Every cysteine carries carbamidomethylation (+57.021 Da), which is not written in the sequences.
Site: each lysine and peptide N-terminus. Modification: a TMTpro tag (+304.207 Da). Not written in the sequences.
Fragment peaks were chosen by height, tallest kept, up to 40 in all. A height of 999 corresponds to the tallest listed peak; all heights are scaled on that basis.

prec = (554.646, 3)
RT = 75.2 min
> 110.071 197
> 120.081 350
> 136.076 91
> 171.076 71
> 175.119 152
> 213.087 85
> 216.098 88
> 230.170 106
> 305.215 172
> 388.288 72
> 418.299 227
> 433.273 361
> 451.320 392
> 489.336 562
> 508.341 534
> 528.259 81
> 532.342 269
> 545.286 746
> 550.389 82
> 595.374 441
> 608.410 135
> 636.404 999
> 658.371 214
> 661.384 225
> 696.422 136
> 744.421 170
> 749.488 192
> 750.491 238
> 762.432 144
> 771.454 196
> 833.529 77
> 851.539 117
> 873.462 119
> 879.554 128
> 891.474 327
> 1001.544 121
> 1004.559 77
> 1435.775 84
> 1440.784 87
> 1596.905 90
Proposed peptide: QVETELLPCLR [99%]
PTMs: only the fixed ones; Formula: C66[13C]7H125N17[15N]2O22S; Backbone bonds with an ion: 8 of 10; From protein: Aflatoxin B1 aldehyde reductase member 2 (Akr7a2, Q8CG45); Residues: 214-224; Precursor neutral mass: 1660.916 Da; Order taken from the database: P8-L10
Ions assigned:
> 110.071 197 (?)
> 120.081 350 (?)
> 136.076 91 (?)
> 171.076 71 (?)
> 175.119 152 (y1)
> 213.087 85 (?)
> 216.098 88 (?)
> 230.170 106 (?)
> 305.215 172 (intact tag)
> 388.288 72 (?)
> 418.299 227 (?)
> 433.273 361 (b1)
> 451.320 392 (?)
> 489.336 562 (?)
> 508.341 534 (?)
> 528.259 81 (y4-NH3)
> 532.342 269 (b2)
> 545.286 746 (y4)
> 550.389 82 (?)
> 595.374 441 (?)
> 608.410 135 (?)
> 636.404 999 (?)
> 658.371 214 (y5)
> 661.384 225 (b3)
> 696.422 136 (?)
> 744.421 170 (b4-H2O)
> 749.488 192 (?)
> 750.491 238 (?)
> 762.432 144 (b4)
> 771.454 196 (y6)
> 833.529 77 (?)
> 851.539 117 (?)
> 873.462 119 (b5-H2O)
> 879.554 128 (?)
> 891.474 327 (b5)
> 1001.544 121 (y8)
> 1004.559 77 (b6)
> 1435.775 84 (?)
> 1440.784 87 (?)
> 1596.905 90 (?)

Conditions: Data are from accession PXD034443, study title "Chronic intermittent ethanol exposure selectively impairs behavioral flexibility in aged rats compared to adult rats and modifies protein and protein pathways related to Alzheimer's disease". Origin (species): Rattus norvegicus. The sample: material: hippocampus; time: young adult (8 weeks old at start); tmt mix: ethanol gavage and water gavage rats; fraction: 24. Protease: trypsin. Which instrument? Q Exactive HF.